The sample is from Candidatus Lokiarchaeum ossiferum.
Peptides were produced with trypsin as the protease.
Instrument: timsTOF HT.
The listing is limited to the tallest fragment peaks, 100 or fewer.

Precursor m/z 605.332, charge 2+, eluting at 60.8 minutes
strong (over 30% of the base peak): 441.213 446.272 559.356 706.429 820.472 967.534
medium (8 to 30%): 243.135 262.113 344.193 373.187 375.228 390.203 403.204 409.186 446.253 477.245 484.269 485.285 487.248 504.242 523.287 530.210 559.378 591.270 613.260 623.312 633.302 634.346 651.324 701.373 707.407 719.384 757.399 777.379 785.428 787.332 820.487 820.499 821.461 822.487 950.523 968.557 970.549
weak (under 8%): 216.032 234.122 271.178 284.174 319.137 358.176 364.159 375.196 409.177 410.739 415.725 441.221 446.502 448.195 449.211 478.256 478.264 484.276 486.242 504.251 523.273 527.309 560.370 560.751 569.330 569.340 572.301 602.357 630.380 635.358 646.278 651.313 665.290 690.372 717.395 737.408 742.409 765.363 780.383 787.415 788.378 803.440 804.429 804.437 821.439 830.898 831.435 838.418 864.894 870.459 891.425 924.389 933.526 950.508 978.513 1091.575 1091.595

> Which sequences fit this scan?
ELFNFIASIR
Assignment confidence: near certain

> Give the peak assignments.
243.135: b2 | 271.178: y2-NH3 | 375.228: y3 | 390.203: b3 | 409.186: int FNF | 410.739: y7++ | 446.272: y4 | 484.269: y8++ | 486.242: b4-H2O | 504.242: b4 | 559.356: y5 | 633.302: b5-H2O | 651.313: b5 | 706.429: y6 | 803.440: y7-NH3 | 820.472: y7 | 950.508: y8-NH3 | 967.534: y8

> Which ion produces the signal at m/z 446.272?
m/z: 446.272 | Ion: y4 | Description: the last 4 residues (ASIR), charge 1+

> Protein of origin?
Trehalose/maltose import ATP-binding protein MalK (NEF87_000539, A0ABY6HNY0), residues 103 to 112; number of other genes with the same peptide: 3.